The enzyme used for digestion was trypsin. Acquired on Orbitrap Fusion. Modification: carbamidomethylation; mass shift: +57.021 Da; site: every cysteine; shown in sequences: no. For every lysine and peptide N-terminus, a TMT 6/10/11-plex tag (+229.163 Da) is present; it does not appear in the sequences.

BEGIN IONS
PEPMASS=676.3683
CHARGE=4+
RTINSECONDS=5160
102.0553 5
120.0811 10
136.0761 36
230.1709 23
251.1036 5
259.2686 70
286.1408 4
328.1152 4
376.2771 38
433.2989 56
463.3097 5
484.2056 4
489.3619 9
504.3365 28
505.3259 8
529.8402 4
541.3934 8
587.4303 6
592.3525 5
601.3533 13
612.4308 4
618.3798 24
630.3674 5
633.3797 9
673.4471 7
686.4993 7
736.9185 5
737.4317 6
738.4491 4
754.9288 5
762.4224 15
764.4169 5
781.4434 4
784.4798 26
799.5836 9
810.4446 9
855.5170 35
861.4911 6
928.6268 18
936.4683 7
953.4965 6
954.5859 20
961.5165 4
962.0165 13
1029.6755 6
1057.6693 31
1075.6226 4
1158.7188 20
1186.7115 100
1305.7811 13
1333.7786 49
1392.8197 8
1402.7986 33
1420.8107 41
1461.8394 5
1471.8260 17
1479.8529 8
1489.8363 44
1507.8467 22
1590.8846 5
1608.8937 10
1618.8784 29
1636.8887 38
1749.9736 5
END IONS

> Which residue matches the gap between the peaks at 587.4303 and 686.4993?
The peaks are 99.0690 apart, matching valine (V) with residue mass 99.0684.

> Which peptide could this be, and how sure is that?
  KVLEEEFSSELGDYNAGK	very strong, 99%

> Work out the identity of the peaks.
1186.7115  b6
433.2989  y2
1333.7786  b7
1489.8363  b9-H2O
1420.8107  b8
376.2771  y1
1636.8887  b10
136.0761  imm Y
1402.7986  b8-H2O
1057.6693  b5
1618.8784  b10-H2O
504.3365  y3
618.3798  y4
230.1709  intact tag
1507.8467  b9
1158.7188  a6
928.6268  b4
1305.7811  a7
601.3533  y4-NH3
1608.8937  a10
120.0811  imm F
799.5836  b3
1392.8197  a8
1479.8529  a9
936.4683  y7-NH3
686.4993  b2
953.4965  y7
1029.6755  a5
587.4303  b1
1749.9736  b11
764.4169  y5-NH3
102.0553  imm E
961.5165  b13++
286.1408  int(LGD)
781.4434  y5
Likely co-fragmented peptide: VLVAGDAVITVEQEK (3+), giving b3 541.3934, b4 612.4308, y3 633.3797, y4 762.4224, b6 784.4798, b7 855.5170, y5 861.4911, b8 954.5859, y7 1075.6226